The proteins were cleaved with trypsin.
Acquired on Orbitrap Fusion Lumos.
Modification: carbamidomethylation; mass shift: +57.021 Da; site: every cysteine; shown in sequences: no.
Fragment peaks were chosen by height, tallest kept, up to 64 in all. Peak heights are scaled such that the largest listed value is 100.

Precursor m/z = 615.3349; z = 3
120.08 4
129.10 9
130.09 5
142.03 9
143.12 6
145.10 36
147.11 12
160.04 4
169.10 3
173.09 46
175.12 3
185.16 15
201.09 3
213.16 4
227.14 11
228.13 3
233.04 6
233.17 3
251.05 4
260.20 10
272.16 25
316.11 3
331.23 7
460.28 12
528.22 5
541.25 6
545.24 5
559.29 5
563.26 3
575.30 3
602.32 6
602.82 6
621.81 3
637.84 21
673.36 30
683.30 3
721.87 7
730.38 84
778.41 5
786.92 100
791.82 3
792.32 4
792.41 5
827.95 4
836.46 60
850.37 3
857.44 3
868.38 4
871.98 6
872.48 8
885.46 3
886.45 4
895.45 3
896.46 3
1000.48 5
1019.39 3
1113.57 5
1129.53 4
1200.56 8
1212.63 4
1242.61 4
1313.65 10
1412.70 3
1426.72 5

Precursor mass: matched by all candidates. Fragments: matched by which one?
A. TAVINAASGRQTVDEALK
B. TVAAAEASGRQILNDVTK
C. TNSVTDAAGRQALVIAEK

Option A.

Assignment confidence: 0.99
What each peak is: {"y1": 147.11, "y2": 260.20, "y3": 331.23, "y4": 460.28, "y5": 575.30, "y11++": 602.32, "y12++": 637.84, "y13++": 673.36, "y14++": 730.38, "y15++": 786.92, "y16++": 836.46, "y17++": 871.98, "b2": 173.09, "b3": 272.16, "y1-H2O": 129.10, "y1-NH3": 130.09, "y8-NH3": 886.45, "y14-NH3++": 721.87, "y15-NH3++": 778.41, "y16-NH3++": 827.95, "a2": 145.10, "int. VI-CO": 185.16, "int. EA": 201.09, "int. VI": 213.16, "int. IN": 228.13, "int. DEA": 316.11, "y11++ isotope": 602.82, "y17++ isotope": 872.48}